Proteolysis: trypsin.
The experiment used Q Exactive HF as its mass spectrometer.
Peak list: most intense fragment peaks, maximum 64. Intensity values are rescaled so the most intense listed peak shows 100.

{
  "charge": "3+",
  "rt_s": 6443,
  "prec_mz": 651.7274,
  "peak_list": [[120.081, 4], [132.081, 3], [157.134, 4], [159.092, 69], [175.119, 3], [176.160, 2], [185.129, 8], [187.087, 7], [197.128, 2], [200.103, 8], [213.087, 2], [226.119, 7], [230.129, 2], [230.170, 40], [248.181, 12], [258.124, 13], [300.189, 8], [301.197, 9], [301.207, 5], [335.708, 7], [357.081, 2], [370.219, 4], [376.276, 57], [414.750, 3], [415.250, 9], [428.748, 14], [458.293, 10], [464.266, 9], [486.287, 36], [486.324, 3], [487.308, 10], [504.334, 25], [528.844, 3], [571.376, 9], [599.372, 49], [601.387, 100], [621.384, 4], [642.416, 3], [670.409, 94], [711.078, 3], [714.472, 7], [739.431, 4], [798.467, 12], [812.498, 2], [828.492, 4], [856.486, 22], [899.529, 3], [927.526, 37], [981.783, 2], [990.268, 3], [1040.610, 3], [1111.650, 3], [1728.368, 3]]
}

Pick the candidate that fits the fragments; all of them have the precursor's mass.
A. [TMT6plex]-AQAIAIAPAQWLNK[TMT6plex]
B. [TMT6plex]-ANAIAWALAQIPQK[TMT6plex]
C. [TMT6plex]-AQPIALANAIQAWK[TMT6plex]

B, that is, [TMT6plex]-ANAIAWALAQIPQK[TMT6plex]. Ion types: b and y; matched: 2 for A, 14 for B and 2 for C.

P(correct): 99%
Assignments: 376.276 (y1) | 504.334 (y2) | 601.387 (y3) | 301.197 (y3²⁺) | 714.472 (y4) | 301.207 (b1) | 415.250 (b2) | 486.287 (b3) | 599.372 (b4) | 670.409 (b5) | 856.486 (b6) | 927.526 (b7) | 1040.610 (b8) | 1111.650 (b9) | 486.324 (y2-H2O) | 487.308 (y2-NH3) | 458.293 (a3) | 571.376 (a4) | 642.416 (a5) | 828.492 (a6) | 899.529 (a7) | 157.134 (internal AI-CO) | 185.129 (internal AI) | 200.103 (internal AQ) | 226.119 (internal PQ) | 230.129 (internal AW-CO) | 258.124 (internal AW) | 159.092 (imm(W)) | 230.170 (whole tag)